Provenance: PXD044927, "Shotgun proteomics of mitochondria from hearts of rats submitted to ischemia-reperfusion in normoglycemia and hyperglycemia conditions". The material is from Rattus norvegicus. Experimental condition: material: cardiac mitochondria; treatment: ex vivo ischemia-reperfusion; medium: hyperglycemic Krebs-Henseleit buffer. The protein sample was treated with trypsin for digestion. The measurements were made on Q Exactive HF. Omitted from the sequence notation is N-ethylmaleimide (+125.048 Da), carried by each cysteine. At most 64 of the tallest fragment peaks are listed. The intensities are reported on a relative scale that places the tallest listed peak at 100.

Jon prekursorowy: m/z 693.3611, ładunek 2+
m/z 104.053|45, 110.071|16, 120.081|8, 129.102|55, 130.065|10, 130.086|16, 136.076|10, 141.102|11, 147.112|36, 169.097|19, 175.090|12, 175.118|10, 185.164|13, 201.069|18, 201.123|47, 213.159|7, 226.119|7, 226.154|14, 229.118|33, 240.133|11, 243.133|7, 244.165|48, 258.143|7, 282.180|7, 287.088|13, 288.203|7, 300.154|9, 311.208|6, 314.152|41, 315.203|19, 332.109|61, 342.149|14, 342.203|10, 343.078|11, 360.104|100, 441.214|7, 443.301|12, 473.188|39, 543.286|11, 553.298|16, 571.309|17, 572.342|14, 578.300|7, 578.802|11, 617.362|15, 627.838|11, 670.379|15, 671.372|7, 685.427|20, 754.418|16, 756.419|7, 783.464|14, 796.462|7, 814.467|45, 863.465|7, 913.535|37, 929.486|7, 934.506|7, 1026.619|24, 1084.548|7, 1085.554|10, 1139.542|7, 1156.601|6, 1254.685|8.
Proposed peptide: MCLVEIEKAPK (99%)
Modified residues: only the fixed ones | Calculated monoisotopic mass: 1384.7094 Da | Source protein: NADH-ubiquinone oxidoreductase 75 kDa subunit, mitochondrial (Ndufs1, Q66HF1) | Residues: 77-87 | Protein's organism: Rattus norvegicus | Observed mass: 1384.708 Da | Order taken from the database: none
Explained peaks:
104.05: imm M
129.10: y_1-H2O
130.09: y_1-NH3
141.10: internal AP-CO
147.11: y_1
169.10: internal AP
185.16: internal LV-CO
201.12: internal VE-CO
213.16: internal LV
226.15: y_2-H2O
229.12: internal VE
240.13: internal EK-H2O
243.13: internal EI
244.17: y_2
258.14: internal EK
314.15: internal CL-CO
315.20: y_3
332.11: a_2
342.15: internal CL
342.20: internal LVE
360.10: b_2
441.21: internal CLV
443.30: y_4
473.19: b_3
572.34: y_5
627.84: y_10^2
685.43: y_6
796.46: y_7-H2O
814.47: y_7
913.54: y_8
1026.62: y_9
1254.69: y_10